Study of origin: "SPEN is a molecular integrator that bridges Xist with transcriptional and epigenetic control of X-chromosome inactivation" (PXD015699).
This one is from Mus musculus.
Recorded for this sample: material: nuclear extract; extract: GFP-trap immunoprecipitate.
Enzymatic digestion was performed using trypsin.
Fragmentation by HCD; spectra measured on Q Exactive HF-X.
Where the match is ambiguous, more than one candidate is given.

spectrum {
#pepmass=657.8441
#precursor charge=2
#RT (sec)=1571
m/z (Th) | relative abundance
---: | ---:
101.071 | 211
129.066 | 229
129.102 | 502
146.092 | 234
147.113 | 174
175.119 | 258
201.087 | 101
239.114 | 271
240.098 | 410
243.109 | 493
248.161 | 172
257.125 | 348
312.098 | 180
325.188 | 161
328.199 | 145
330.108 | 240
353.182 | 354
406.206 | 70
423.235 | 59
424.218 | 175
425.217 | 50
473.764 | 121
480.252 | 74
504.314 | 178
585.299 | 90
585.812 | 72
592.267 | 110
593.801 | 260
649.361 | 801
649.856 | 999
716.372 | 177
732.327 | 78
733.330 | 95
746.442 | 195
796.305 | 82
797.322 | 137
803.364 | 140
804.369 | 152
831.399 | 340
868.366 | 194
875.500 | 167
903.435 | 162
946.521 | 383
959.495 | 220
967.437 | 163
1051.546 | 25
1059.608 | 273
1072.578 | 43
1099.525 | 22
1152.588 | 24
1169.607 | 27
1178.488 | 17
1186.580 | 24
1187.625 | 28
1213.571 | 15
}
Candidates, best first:
* GANLKDYYSRK | 0.99
PTMs: none | Elemental formula: C58H91N17O18 | Theoretical neutral mass: 1313.6728 Da | Matched intensity: 24% | Cleavages seen: 6 of 10 | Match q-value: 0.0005 | Organism: Mus musculus | Order not fixed by the main ion series: G1-A2, Y7-R10
Explained peaks: 147.11 y(1), 716.37 y(5), 831.40 y(6), 959.50 y(7), 480.25 y(7)^2+, 1072.58 y(8), 129.07 b(2), 243.11 b(3), 129.10 y(1)-18, 585.30 y(9)-17^2+, 101.07 a(2)